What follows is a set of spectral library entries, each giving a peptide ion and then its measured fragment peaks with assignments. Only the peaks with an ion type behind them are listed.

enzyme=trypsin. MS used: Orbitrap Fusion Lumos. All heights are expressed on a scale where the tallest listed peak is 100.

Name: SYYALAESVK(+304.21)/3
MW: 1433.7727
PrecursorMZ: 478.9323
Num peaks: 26
136.076 15 immonium Y
185.129 5 internal-AL
201.087 3 internal-AE
207.113 3 internal-YA-CO
223.108 35 a2
235.107 10 internal-YA
251.102 8 b2
256.166 3 internal-ALA
305.215 3 tag ion
348.191 6 internal-YAL
396.156 3 b3-H2O
398.171 2 internal-YYA
414.166 16 b3
451.320 100 y1
467.193 7 b4-H2O
485.203 10 b4
550.389 13 y2
570.292 2 a5
580.274 2 b5-H2O
598.287 3 b5
637.421 13 y3
669.326 2 b6
748.453 3 y4-H2O
766.465 3 y4
819.491 2 y5-H2O
837.498 3 y5
Conf.: 99%

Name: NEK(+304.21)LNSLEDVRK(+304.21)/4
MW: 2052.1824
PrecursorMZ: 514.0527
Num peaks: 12
216.097 35 a2
244.092 36 b2
305.214 90 tag ion
338.700 54 b3++
353.748 100 y3++
451.319 25 y1
575.840 77 y7++
604.040 28 y10+++
624.348 27 y8-NH3++
632.861 76 y8++
676.394 28 b3
689.402 46 y9++
Conf.: 99%

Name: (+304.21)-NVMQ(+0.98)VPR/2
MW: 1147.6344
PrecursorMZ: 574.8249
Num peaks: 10
255.145 37 y2-NH3
272.171 47 y2
305.214 34 tag ion
371.240 66 y3
419.257 20 b1
518.328 37 b2
649.368 28 b3
750.415 14 a4
778.408 100 b4
877.474 30 b5
Conf.: 99%

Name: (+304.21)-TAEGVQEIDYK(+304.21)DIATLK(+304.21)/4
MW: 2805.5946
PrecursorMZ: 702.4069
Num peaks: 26
136.076 5 immonium Y
258.108 20 internal-QE
305.214 11 tag ion
406.262 7 b1
451.319 66 y1
477.298 13 b2
548.335 16 internal-K(+304.21)D
564.404 28 y2
606.340 26 b3
663.362 100 b4
665.450 35 y3
698.952 6 y7++
711.399 30 internal-DYK(+304.21)
734.436 16 a5
736.488 46 y4
762.430 84 b5
780.484 10 y8++
824.481 6 internal-IDYK(+304.21)
826.425 33 internal-DYK(+304.21)D
837.998 20 y9++
849.570 5 y5
890.488 19 b6
894.541 7 y10++
964.594 7 y6
979.521 21 b12++
1019.532 27 b7
Conf.: 99%